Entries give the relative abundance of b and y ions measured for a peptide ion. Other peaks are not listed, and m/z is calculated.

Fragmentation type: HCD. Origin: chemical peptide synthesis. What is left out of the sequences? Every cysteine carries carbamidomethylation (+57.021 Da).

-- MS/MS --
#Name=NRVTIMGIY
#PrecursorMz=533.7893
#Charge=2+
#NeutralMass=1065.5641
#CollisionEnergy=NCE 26
mass/charge	Int.	annotation
772.413	1000	b7
182.081	699	y1
885.497	658	b8
715.392	258	b6
295.165	126	y2
386.710	126	b7^2
584.352	113	b5
443.252	38	b8^2
483.227	34	y4
471.267	33	b4
352.187	32	y3
271.151	12	b2
358.200	12	b6^2

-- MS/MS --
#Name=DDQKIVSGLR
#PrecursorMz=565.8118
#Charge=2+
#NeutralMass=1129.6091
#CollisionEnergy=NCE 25
mass/charge	Int.	annotation
644.409	1000	y6
531.325	915	y5
450.785	751	y8^2
508.298	450	y9^2
432.257	364	y4
772.504	361	y7
600.299	341	b5
359.120	276	b3
487.215	142	b4
231.061	131	b2
386.756	128	y7^2
699.367	119	b6
345.224	107	y3
175.119	90	y1
786.399	38	b7
956.505	29	b9
900.562	23	y8
843.421	15	b8

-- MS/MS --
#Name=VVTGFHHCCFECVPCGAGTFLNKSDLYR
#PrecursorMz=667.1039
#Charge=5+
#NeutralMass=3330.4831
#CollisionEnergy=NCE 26
mass/charge	Int.	annotation
849.917	1000	y15^2
566.947	976	y15^3
767.805	733	b12^2
721.375	443	y13^2
687.790	416	b11^2
801.391	277	y14^2
657.346	197	y11^2
817.339	182	b13^2
653.325	100	y5
199.144	94	b2
692.865	78	y12^2
451.266	74	y3
895.463	60	y7
578.311	48	y9^2
781.420	44	y6
512.206	42	b12^3
549.734	39	b9^2
175.119	36	y1
1008.547	32	y8
628.835	31	y10^2
566.293	30	y4
458.862	26	b11^3
504.777	25	y8^2
448.235	22	y7^2
778.399	19	b7
1155.616	19	y9
338.182	15	y2
641.341	14	b6
1313.685	14	y11
300.192	14	b3
1374.572	11	b11
599.970	11	y16^3
1441.743	11	y13
1098.461	10	b9
899.451	9	y16^2
938.430	8	b8
534.596	8	y14^3
391.214	8	y6^2
1256.663	6	y10
545.228	5	b13^3
357.213	4	b4
385.877	4	y9^3
415.848	3	b10^3

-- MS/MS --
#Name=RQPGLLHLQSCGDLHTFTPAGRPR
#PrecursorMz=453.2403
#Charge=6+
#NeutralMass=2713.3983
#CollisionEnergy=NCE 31
mass/charge	Int.	annotation
285.167	1000	b2
501.778	856	y9^2
439.241	340	b4
570.307	288	y10^2
380.540	283	y10^3
475.585	283	y13^3
451.254	238	y8^2
327.196	226	y6^2
836.405	198	y15^2
418.235	192	y11^3
712.873	172	y13^2
653.384	150	y6
377.720	146	y7^2
557.939	145	y15^3
401.738	109	b7^2
684.006	98	y18^3
626.849	97	y11^2
528.928	90	y14^3
458.280	80	b8^2
684.363	76	y12^2
665.409	75	b6
522.309	72	b9^2
175.119	71	y1
900.434	64	y16^2
600.625	62	y16^3
1002.548	48	y9
252.149	45	y7^3
272.172	38	y2

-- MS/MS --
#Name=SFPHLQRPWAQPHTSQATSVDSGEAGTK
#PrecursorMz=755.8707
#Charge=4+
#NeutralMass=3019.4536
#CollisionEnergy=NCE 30
mass/charge	Int.	annotation
764.342	1000	y8
950.443	592	y10
929.458	490	y26^3
649.315	482	y7
863.411	357	y9
1051.490	334	y11
562.283	300	y6
235.113	298	b4^2
657.331	277	b17^3
1122.527	246	y12
674.849	244	b11^2
376.219	228	y4
851.421	216	y24^3
633.652	204	b16^3
305.182	187	y3
528.272	182	b13^3
147.113	140	y1
1250.586	128	y13
691.013	124	b18^3
482.262	99	b8^2
897.107	95	y25^3
842.429	86	b14^2
433.735	85	b7^2
248.160	81	y2
723.375	73	b12^2
561.955	69	b14^3
469.219	47	b4

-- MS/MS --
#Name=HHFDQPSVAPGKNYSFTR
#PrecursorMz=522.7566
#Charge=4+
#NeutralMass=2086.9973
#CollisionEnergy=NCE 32
mass/charge	Int.	annotation
535.275	1000	y9^2
570.793	442	y10^2
665.279	353	b5
537.220	198	b4
787.373	189	y6
275.125	184	b2
333.143	170	b5^2
712.370	168	y13^2
1069.542	156	y9
663.844	141	y12^2
510.267	131	y4
673.330	122	y5
269.114	107	b4^2
620.328	106	y11^2
357.186	97	y9^3
972.490	96	y8
475.249	95	y13^3
486.749	85	y8^2
423.235	57	y3
425.186	56	b7^2
458.238	51	y7^2
175.119	42	y1
849.364	30	b7
915.468	24	y7
381.670	24	b6^2
422.194	24	b3
1140.580	23	y10
276.167	19	y2
948.432	14	b8
1019.469	11	b9
380.865	7	y10^3

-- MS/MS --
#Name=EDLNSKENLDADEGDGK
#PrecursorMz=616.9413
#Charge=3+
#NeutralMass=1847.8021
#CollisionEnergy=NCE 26
mass/charge	Int.	annotation
806.316	1000	y8
691.289	676	y7
746.332	573	y14^2
620.252	490	y6
689.310	446	y13^2
802.874	398	y15^2
505.225	258	y5
245.077	224	b2
376.183	185	y4
204.134	146	y2
645.794	122	y12^2
860.387	114	y16^2
687.331	95	b6
919.400	91	y9
930.416	83	b8
737.321	83	b13^2
346.148	60	y7^2
460.204	57	y9^2
403.662	55	y8^2
1162.486	46	y11
358.161	46	b3
1033.443	41	y10
579.767	34	b10^2
465.712	31	b8^2
522.254	23	b9^2
319.161	13	y3
147.113	13	y1
310.630	12	y6^2
472.204	12	b4
615.286	10	b11^2
1043.500	10	b9
816.373	9	b7

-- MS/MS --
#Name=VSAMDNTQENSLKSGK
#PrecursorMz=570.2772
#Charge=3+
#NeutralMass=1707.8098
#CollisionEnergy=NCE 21
mass/charge	Int.	annotation
761.862	1000	y14^2
805.378	771	y15^2
726.343	273	y13^2
187.108	234	b2
660.823	190	y12^2
603.310	44	y11^2
258.145	20	b3
753.349	16	b14^2
546.288	14	y10^2
504.212	10	b5
389.185	10	b4
862.463	8	y8
291.166	8	y3
733.420	7	y7
431.735	3	y8^2
367.214	3	y7^2

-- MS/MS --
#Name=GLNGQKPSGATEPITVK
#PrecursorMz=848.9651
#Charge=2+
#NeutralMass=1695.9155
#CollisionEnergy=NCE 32
mass/charge	Int.	annotation
1099.599	1000	y11
557.366	523	y5
1140.564	369	b12
347.229	293	y3
147.113	267	y1
246.181	175	y2
1227.694	145	y12
470.236	143	b5
171.113	135	b2
614.351	127	y12^2
342.177	126	b4
619.312	97	b13^2
763.912	93	y15^2
787.456	82	y7
285.156	76	b3
1350.701	68	b14
598.331	55	b6
1451.749	54	b15
695.383	46	b7

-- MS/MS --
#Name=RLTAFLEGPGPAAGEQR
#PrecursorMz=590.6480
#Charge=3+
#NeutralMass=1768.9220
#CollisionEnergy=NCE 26
mass/charge	Int.	annotation
441.725	1000	y9^2
888.494	839	b8
728.369	757	y7
364.688	714	y7^2
831.472	600	b7
470.236	583	y10^2
702.430	457	b6
589.346	438	b5
489.242	379	y4
785.390	352	y8
560.279	345	y5
882.443	320	y9
1042.568	283	b10
939.464	180	y10
631.316	164	y6
303.178	110	y2
416.240	84	b7^2
444.751	79	b8^2
442.277	69	b4
393.199	67	y8^2
351.719	56	b6^2
1068.507	51	y11
521.788	44	b10^2
605.833	43	b12^2
534.757	38	y11^2
570.314	35	b11^2
175.119	29	y1
432.220	28	y3
493.277	25	b9^2
295.176	20	b5^2
371.240	11	b3
270.192	11	b2
641.351	8	b13^2
1210.658	7	b12
1181.591	5	y12
280.643	5	y5^2

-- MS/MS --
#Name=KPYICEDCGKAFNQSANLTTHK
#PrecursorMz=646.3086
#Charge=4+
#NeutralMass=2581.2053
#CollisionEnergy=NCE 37
mass/charge	Int.	annotation
486.267	1000	y4
713.394	961	y6
284.172	919	y2
502.302	878	b4
784.431	651	y7
599.351	598	y5
226.155	595	b2
385.219	552	y3
147.113	494	y1
661.797	478	b11^2
906.403	406	b7
735.331	388	b12^2
871.463	384	y8
1123.455	338	b9
389.218	310	b3
791.376	255	b6
792.353	216	b13^2
1066.433	143	b8
1113.565	101	y10
626.278	85	b10^2
195.113	82	b3^2

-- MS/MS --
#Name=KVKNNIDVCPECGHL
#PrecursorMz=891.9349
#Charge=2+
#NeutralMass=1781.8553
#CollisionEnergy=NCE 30
mass/charge	Int.	annotation
712.308	1000	y6
826.388	570	b14^2
872.339	553	y7
1086.434	420	y9
778.353	414	y13^2
269.161	413	y2
486.207	398	y8^2
486.213	398	y4
1071.562	300	b9
1199.518	284	y10
971.407	272	y8
911.531	258	b8
356.266	209	b3

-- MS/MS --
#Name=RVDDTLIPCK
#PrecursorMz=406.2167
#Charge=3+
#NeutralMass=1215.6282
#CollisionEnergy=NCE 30
mass/charge	Int.	annotation
404.196	1000	y3
587.278	510	b5
700.362	506	b6
486.231	394	b4
307.143	345	y2
517.280	216	y4
147.113	109	y1
371.204	103	b3
202.602	58	y3^2
256.177	26	b2
294.143	15	b5^2
259.144	9	y4^2
630.364	8	y5